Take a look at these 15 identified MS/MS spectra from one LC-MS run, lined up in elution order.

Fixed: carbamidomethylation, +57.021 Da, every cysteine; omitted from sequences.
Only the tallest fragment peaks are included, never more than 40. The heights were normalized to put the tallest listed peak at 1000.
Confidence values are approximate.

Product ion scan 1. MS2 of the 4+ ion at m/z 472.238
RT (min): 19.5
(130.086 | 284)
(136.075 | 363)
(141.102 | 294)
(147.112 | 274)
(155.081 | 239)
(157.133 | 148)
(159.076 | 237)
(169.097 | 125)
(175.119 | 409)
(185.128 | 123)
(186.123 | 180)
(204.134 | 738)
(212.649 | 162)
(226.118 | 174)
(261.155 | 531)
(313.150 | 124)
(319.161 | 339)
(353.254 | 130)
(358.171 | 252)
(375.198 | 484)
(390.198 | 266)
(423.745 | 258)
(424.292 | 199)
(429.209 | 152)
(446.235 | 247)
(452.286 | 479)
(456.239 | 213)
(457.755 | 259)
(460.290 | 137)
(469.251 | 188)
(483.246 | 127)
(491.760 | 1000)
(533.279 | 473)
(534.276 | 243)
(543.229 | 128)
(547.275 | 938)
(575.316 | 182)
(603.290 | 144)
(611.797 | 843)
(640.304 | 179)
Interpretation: ANRDLDDTAPNKDALTR
P(correct): 90%
PTMs: none; Order taken from the database: A1-A9, P10-K12, A14-T16
Peak assignments:
175.119 y1
186.123 y3-H2O^2+
457.755 y8^2+
460.290 y4
575.316 y5

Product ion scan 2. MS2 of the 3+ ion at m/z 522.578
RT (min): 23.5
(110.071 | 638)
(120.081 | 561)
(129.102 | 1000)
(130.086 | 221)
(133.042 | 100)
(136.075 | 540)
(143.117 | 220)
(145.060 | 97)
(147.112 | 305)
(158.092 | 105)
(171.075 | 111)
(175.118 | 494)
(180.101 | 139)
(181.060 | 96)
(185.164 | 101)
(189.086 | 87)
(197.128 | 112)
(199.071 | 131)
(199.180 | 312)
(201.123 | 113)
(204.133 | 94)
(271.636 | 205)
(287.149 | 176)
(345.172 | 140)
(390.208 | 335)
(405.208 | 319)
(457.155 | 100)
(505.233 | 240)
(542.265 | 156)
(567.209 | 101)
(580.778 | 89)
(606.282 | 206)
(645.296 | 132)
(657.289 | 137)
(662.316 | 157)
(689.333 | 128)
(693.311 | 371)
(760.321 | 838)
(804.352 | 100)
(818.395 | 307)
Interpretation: FRPEDDISTDSQR
P(correct): 99%
PTMs: none; Order taken from the database: F1-D5, S11-Q12
Peak assignments:
120.081 immonium F
158.092 y1-NH3
175.118 y1
287.149 b2-NH3
390.208 y3
457.155 internal-PEDD
505.233 y4
606.282 y5
645.296 b5
693.311 y6
760.321 b6

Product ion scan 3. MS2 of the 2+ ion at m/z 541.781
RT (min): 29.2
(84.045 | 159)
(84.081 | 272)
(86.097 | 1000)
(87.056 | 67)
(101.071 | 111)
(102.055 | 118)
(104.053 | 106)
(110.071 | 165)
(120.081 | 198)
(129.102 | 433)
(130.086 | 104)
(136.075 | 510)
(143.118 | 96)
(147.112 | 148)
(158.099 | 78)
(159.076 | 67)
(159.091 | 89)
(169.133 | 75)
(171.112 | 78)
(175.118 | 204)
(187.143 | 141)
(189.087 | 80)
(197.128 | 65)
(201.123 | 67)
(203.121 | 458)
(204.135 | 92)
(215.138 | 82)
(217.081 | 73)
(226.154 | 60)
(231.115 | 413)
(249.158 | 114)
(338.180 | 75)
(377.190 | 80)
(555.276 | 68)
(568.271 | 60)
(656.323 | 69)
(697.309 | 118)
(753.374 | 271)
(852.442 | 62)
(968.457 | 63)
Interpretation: MVVPTTGSYK
P(correct): 99%
PTMs: none; Order taken from the database: M1-V2, T6-Y9
Peak assignments:
84.081 immonium K-NH3
104.053 immonium M
129.102 y1-H2O
130.086 y1-NH3
136.075 immonium Y
147.112 y1
203.121 a2
231.115 b2
377.190 y7^2+
555.276 y5
656.323 y6
753.374 y7
852.442 y8

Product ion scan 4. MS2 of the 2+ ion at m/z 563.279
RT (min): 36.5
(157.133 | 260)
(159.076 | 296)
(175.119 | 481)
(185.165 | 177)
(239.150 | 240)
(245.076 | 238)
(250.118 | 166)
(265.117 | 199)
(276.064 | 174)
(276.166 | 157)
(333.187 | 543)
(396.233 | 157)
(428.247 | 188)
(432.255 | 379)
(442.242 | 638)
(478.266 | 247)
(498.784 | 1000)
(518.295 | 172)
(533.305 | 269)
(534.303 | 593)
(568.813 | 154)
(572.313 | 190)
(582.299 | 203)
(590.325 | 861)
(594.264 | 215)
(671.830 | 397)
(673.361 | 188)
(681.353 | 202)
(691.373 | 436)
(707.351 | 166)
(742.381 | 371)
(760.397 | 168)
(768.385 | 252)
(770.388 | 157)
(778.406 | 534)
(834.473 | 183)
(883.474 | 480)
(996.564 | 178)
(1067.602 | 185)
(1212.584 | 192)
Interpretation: EDLSYIETR
P(correct): 90%
PTMs: none; Order taken from the database: E1-D2, I6-E7
Peak assignments:
175.119 y1
245.076 b2
276.166 y2
518.295 y4
681.353 y5
768.385 y6

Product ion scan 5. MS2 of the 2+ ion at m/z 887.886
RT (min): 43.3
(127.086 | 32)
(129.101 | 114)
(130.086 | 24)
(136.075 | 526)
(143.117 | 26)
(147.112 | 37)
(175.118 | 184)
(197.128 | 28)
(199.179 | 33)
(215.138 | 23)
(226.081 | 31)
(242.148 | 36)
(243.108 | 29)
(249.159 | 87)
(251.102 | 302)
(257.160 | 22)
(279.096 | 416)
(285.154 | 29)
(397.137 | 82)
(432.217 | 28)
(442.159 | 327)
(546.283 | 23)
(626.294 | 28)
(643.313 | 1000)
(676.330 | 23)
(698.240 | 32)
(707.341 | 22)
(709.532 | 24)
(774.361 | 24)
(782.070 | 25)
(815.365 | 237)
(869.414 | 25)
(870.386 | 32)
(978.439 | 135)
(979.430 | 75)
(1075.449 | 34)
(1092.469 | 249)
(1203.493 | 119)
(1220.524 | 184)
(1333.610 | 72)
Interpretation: DYYIQNYGDPNAGER
P(correct): 99%
PTMs: none; Order taken from the database: D1-Y2, N6-Y7, G8-D9, P10-N11, A12-E14
Peak assignments:
136.075 immonium Y
175.118 y1
242.148 internal-IQ
243.108 internal-QN
251.102 a2
279.096 b2
432.217 y4
442.159 b3
643.313 y6
815.365 y8
1075.449 y10-NH3
1092.469 y10
1203.493 y11-NH3
1220.524 y11
1333.610 y12

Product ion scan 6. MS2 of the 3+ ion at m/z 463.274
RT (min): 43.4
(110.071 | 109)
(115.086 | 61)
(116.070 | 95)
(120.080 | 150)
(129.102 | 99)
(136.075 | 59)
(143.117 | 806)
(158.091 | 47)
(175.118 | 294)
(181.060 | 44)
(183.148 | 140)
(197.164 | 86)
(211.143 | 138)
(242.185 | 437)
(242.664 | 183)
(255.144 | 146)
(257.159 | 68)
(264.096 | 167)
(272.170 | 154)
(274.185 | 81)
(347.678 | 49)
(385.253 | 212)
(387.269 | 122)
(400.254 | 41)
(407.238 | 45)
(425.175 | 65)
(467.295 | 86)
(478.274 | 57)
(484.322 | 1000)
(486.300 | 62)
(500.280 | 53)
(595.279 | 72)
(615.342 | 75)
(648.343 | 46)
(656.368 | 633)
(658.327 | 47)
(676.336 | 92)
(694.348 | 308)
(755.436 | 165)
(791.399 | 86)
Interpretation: VGLHATDPLPLVR
P(correct): 99%
PTMs: none; Order taken from the database: V1-H4, T6-D7
Peak assignments:
110.071 immonium H
129.102 a2
158.091 y1-NH3
175.118 y1
183.148 internal-PL-CO
211.143 internal-PL
242.185 a3
242.664 y4^2+
257.159 y2-NH3
274.185 y2
347.678 b7^2+
387.269 y3
407.238 b4
425.175 internal-HATD
467.295 y4-NH3
478.274 b5
484.322 y4
676.336 b7-H2O
694.348 b7
791.399 b8

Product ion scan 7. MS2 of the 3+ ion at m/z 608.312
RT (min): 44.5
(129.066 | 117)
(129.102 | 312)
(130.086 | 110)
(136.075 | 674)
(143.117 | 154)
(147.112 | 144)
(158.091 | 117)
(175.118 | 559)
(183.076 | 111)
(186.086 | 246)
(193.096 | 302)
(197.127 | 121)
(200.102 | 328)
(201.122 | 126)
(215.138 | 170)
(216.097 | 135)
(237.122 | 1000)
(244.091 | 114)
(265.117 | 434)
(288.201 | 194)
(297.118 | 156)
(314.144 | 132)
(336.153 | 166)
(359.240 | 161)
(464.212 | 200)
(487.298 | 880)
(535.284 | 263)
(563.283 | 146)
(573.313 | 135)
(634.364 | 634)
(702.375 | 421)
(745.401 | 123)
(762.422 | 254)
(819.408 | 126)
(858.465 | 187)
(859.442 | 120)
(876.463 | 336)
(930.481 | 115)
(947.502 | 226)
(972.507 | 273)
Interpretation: TYAQVGQQANQFGAALR
P(correct): 99%
PTMs: none; Order taken from the database: T1-Y2, G6-Q8, G13-A14
Peak assignments:
129.066 internal-GA
136.075 immonium Y
158.091 y1-NH3
175.118 y1
186.086 internal-GQ
200.102 internal-AQ
237.122 a2
265.117 b2
288.201 y2
314.144 internal-GQQ
336.153 b3
359.240 y3
464.212 b4
487.298 y5
535.284 a5
563.283 b5
634.364 y6
745.401 y7-NH3
762.422 y7
859.442 y8-NH3
876.463 y8
930.481 y9-NH3
947.502 y9

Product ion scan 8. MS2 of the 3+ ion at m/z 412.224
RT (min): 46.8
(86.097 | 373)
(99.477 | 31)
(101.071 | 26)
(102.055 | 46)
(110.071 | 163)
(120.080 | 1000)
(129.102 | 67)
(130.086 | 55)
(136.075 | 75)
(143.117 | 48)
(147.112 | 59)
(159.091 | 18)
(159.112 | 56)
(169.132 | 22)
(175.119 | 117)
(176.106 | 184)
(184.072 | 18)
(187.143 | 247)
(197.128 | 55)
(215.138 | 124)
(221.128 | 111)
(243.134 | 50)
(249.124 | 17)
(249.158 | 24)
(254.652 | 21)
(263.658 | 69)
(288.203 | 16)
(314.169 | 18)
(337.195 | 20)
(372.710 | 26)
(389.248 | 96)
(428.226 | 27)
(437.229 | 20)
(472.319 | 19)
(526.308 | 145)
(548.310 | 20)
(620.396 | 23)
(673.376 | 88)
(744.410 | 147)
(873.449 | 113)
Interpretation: FTLEAFHTLR
P(correct): 99%
PTMs: none; Order taken from the database: F1-T2
Peak assignments:
86.097 immonium L/I
102.055 immonium E
110.071 immonium H
120.080 immonium F
175.119 y1
187.143 internal-TL-CO
197.128 internal-TL-H2O
215.138 internal-TL
221.128 a2
243.134 internal-LE
249.124 b2
254.652 y4-H2O^2+
263.658 y4^2+
288.203 y2
314.169 internal-LEA
337.195 y5^2+
372.710 y6^2+
389.248 y3
428.226 y7-H2O^2+
437.229 y7^2+
526.308 y4
673.376 y5
744.410 y6
873.449 y7

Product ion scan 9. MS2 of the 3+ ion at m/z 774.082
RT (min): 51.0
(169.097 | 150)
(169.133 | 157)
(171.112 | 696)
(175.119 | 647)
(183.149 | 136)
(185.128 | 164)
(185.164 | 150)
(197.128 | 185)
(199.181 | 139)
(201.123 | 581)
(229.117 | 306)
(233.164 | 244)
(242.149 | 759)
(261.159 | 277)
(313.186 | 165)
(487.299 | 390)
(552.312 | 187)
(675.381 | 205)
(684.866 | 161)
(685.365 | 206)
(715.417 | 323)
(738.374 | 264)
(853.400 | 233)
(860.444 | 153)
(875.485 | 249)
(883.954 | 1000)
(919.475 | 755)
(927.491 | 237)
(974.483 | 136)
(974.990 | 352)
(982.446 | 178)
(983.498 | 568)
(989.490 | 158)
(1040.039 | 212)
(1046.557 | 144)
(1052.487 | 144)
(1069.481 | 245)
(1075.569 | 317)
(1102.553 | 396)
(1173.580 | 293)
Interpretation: VAALQAPVSDREGVPDLDLQAR
P(correct): 90%
PTMs: none; Order taken from the database: V1-A2, P7-D10, R11-V14, P15-D16, L17-D18, L19-A21
Peak assignments:
169.097 internal-AP
169.133 internal-PV-CO
171.112 b2
175.119 y1
185.128 internal-AL
197.128 internal-PV
201.123 internal-DL-CO
229.117 internal-DL
242.149 b3
313.186 internal-ALQ
487.299 y4
684.866 y12^2+
685.365 y12^2+ M+1
715.417 y6
883.954 y16^2+
919.475 y17^2+
927.491 y8
974.483 y18-H2O^2+
974.990 y18-NH3^2+
983.498 y18^2+
1040.039 y19^2+
1075.569 y20^2+
1102.553 y21-NH3^2+

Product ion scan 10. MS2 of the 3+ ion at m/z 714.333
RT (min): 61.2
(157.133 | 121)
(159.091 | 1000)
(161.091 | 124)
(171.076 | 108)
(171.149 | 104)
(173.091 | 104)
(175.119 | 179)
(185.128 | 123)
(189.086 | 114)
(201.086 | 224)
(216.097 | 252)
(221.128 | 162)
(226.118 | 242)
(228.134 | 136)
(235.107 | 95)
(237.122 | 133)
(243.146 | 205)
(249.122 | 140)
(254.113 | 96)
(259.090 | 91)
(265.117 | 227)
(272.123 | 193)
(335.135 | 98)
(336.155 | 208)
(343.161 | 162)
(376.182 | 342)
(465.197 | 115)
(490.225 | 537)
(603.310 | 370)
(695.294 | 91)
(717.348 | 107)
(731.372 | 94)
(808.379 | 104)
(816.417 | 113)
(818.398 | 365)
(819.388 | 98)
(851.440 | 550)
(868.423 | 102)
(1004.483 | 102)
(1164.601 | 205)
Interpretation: TSTAYGNLAEEWSQINKGGD
P(correct): 90%
PTMs: none; Order taken from the database: T1-S2, T3-N7, A9-E11, K17-D20
Peak assignments:
157.133 internal-LA-CO
159.091 immonium W
161.091 a2
171.076 b2-H2O
173.091 internal-TA
185.128 internal-LA
189.086 b2
201.086 internal-AE
216.097 internal-SQ
228.134 internal-NL
235.107 internal-AY
243.146 internal-NK
259.090 internal-EE
272.123 b3-H2O
335.135 internal-YGN
336.155 internal-TAY
343.161 b4-H2O
376.182 y4
490.225 y5
603.310 y6
695.294 b7
731.372 y7
808.379 b8
818.398 y8
1004.483 y9

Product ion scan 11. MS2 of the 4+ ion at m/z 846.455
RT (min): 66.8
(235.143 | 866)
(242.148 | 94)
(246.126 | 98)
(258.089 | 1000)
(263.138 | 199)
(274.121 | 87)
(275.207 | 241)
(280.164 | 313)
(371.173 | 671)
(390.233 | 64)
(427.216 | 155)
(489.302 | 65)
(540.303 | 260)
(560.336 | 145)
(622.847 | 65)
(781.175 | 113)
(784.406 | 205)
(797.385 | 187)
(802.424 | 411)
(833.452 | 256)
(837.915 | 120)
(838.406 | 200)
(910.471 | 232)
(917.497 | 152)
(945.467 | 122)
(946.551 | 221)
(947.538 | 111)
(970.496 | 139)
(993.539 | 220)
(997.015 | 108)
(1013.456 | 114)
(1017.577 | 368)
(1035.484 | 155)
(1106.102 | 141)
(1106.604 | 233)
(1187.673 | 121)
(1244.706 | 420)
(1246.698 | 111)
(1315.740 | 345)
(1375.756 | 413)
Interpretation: YVPCIPLSELPKPGSATSGIAGGLAICIAVDKK
P(correct): 90%
PTMs: only the fixed ones; Order taken from the database: Y1-V2, P3-I5, P6-L10, P11-K12, P13-I20, G23-L24, C27-I28
Peak assignments:
235.143 a2
242.148 internal-GIA
246.126 internal-CI-CO
258.089 internal-PC
263.138 b2
274.121 internal-CI
275.207 y2
371.173 internal-PCI
390.233 y3
427.216 internal-PLSE
489.302 y4
540.303 internal-PLSEL
560.336 y5
622.847 y12^2+
833.452 y7
917.497 y28^3+
946.551 y8
993.539 y21^2+
1017.577 y9
1106.102 y23^2+
1106.604 y23^2+ M+1
1187.673 y11
1244.706 y12
1315.740 y13
1375.756 y28^2+

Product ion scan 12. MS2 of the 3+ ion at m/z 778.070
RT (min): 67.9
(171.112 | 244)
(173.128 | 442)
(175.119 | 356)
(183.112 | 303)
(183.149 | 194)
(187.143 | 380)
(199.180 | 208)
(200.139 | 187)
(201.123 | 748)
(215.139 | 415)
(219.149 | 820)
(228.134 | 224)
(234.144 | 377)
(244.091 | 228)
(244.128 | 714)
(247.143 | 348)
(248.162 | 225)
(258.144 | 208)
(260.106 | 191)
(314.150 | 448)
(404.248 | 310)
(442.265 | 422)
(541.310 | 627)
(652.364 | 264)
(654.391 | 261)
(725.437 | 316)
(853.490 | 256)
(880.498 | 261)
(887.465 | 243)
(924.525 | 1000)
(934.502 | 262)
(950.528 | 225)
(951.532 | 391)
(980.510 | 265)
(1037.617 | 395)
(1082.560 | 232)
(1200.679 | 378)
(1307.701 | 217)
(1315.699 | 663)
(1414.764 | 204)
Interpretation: ISMAGVTSGNVDYIAQAIHAVSK
P(correct): 99%
PTMs: none; Order taken from the database: I1-S2, M3-V6, T7-N10, A20-V21, S22-K23
Peak assignments:
171.112 internal-AV
173.128 a2
183.112 b2-H2O
201.123 b2
228.134 internal-AGV
234.144 y2
258.144 internal-GVT
260.106 internal-MAG
314.150 b3-H2O
404.248 y4
541.310 y5
654.391 y6
725.437 y7
853.490 y8
887.465 y17^2+
924.525 y9
1037.617 y10
1200.679 y11
1315.699 y12
1414.764 y13

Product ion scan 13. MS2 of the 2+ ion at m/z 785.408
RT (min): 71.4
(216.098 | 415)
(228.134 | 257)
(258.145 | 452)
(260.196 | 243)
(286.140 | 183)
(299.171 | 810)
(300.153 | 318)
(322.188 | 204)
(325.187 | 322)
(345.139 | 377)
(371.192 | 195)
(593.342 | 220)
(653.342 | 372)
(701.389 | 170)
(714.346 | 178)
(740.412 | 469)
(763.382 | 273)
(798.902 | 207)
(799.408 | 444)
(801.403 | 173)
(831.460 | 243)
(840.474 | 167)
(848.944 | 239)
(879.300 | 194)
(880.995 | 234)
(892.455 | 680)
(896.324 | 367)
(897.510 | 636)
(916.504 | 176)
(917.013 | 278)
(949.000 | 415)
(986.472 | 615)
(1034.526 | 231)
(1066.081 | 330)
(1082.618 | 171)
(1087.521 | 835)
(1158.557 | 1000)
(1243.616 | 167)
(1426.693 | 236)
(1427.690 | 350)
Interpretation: ALNIATGEFPSFFR
P(correct): 90%
PTMs: none; Order taken from the database: A1-N3, G7-F9, P10-F12, F13-R14
Peak assignments:
299.171 b3
322.188 y2
653.342 y5
986.472 y8
1087.521 y9
1158.557 y10

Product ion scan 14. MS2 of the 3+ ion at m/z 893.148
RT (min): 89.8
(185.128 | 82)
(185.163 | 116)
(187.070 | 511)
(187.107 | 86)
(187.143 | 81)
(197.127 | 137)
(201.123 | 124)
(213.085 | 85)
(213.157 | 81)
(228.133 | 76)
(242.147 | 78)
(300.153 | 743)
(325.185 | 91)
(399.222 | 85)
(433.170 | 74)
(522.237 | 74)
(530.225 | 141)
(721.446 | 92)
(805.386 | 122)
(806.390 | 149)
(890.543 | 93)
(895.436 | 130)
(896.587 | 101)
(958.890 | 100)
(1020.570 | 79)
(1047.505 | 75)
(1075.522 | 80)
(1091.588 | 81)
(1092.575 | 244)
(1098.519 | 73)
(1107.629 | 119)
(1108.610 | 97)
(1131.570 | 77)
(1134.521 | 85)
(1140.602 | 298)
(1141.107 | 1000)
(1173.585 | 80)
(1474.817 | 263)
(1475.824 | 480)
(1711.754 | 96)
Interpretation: DALVPPGYDFKPSALSEGLTLLFAR
P(correct): 90%
PTMs: none; Order taken from the database: D1-A2, P6-F10, P12-E17, G18-R25
Peak assignments:
187.070 b2
300.153 b3
399.222 b4
433.170 internal-PGYD
530.225 internal-PPGYD
890.543 y8
1047.505 a10
1075.522 b10
1091.588 y20^2+
1474.817 y14

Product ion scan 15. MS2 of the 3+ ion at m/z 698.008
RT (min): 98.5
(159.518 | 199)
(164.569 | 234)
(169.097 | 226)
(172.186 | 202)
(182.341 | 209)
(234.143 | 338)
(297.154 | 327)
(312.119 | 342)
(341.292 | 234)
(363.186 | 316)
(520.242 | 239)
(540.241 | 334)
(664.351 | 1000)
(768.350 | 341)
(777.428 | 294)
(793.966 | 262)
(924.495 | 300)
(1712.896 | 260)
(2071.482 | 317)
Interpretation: (+42.01)-ATDPAQQDLDAFLTSIESK
P(correct): 90%
PTMs: acetylation on the N-terminus; Order taken from the database: A1-A11, T14-I16, S18-K19
Peak assignments:
169.097 internal-PA
234.143 y2
297.154 internal-PAQ
312.119 b3-H2O
363.186 y3
540.241 internal-PAQQD
664.351 y6
777.428 y7
924.495 y8

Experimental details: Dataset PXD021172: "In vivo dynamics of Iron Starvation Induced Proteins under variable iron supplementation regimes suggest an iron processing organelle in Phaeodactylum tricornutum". Sample: Phaeodactylum tricornutum. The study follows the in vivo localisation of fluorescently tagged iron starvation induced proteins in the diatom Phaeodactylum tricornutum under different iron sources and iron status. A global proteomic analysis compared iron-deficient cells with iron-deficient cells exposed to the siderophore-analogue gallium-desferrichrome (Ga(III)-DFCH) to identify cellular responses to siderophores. Cells grown in Mf medium, then 3 days iron-deficient ± 1 µM Ga(III)-DFCH; sonication with digitonin, acetone precipitation, trypsin digestion, ZipTip desalting; nanoLC C18 50 cm, 2 h gradient, Q Exactive Plus, HCD Top20 DDA. The proteins underwent trypsin digestion. Acquisition instrument: Q Exactive Plus.